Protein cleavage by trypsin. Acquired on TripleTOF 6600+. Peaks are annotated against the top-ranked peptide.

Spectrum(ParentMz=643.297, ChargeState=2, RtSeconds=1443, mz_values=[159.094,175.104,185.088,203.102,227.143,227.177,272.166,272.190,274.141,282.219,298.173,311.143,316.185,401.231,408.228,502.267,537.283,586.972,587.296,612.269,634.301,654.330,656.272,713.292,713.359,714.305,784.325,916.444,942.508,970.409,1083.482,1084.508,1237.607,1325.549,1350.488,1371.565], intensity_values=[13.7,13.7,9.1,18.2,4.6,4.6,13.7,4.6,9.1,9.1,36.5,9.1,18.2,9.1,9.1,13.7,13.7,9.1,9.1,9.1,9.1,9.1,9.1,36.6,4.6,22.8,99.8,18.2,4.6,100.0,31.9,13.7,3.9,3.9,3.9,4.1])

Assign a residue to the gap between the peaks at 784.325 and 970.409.
Gap of 186.084 observed, consistent with residue mass 186.079 for tryptophan (W).

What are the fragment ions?
656.272 (y_5), 713.292 (y_6), 784.325 (y_7), 970.409 (y_8), 1083.482 (y_9), 203.102 (b_2), 316.185 (b_3), 502.267 (b_4), 298.173 (b_3-H2O), 175.104 (a_2), 634.301 (parent-H2O++), 159.094 (W immonium)

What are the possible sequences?
TTIWAGFDC(+57.02)SK [99%]

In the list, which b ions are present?
b2, b3 and b4.

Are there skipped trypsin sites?
Missed cleavages: none.

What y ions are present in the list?
y5, y6, y7, y8 and y9.

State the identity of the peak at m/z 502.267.
m/z 502.267 is assigned as b_4, that is, the first 4 residues (TTIW), charge 1+.